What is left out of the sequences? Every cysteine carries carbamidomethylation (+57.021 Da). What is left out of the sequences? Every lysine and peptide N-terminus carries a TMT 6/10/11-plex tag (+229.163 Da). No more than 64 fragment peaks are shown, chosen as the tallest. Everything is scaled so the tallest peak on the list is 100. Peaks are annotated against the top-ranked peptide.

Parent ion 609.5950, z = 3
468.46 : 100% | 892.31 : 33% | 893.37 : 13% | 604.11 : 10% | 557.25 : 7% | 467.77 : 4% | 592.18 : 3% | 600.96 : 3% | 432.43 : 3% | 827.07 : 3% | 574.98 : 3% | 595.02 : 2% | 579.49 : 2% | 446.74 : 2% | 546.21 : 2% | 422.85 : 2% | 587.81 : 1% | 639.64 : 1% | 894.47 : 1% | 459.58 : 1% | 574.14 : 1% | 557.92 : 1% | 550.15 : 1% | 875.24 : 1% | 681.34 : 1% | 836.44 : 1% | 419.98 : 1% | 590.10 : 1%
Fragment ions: 892.31 -> y7, 468.46 -> b5++, 827.07 -> b11++, 893.37 -> y7 isotope
Best hit: RCNCDPNMCTNR, probable, 90%
Matched intensity: 72% | Bonds covered: 2 of 11 | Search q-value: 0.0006 | Source protein: Histone-lysine N-methyltransferase SETDB1 (Setdb1, O88974) | Location: 801-812 | Residues whose order the peaks leave open: R1-D5, P6-N11

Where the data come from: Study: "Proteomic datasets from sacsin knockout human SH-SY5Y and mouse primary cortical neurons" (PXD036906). Sample: Mus musculus. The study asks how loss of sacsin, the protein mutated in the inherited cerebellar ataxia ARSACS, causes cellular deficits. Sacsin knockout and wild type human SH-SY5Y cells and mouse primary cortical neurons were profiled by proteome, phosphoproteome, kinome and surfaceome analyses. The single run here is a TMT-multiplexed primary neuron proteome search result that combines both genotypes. Proteins were proteolysed with trypsin. Fragmentation = CID. The fragment scans are low resolution (about ±0.5 m/z).